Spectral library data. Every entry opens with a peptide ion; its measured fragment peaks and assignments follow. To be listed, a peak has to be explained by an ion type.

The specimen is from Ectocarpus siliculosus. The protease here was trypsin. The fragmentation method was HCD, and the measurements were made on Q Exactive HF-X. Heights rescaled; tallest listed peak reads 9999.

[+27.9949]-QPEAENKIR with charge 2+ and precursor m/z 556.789
```
	(84.045,799) immonium E-H2O
	(84.081,940) immonium K-NH3
	(86.097,1637) immonium L/I
	(102.055,637) immonium E
	(112.087,573) immonium R-NH3
	(129.066,1041) a1
	(157.061,1031) b1
	(175.119,2964) y1
	(199.108,1532) internal PE-CO
	(209.091,1431) internal PE-H2O
	(226.119,732) a2
	(227.103,2553) internal PE
	(237.087,1318) b2-NH3
	(254.114,1791) b2
	(288.203,870) y2
	(298.140,674) internal PEA
	(355.161,648) a3
	(365.713,1125) y6²⁺
	(366.131,992) b3-NH3
	(383.153,1211) b3
	(416.301,493) y3
	(470.250,632) y8-NH3²⁺
	(478.762,9999) y8²⁺
	(530.339,1854) y4
	(547.777,519) parent-H2O²⁺
	(548.274,2229) parent-NH3²⁺
	(659.382,2583) y5
	(730.421,5097) y6
	(841.447,540) y7-H2O
	(859.460,2544) y7
	(956.519,1164) y8
```
Confidence: high, 85%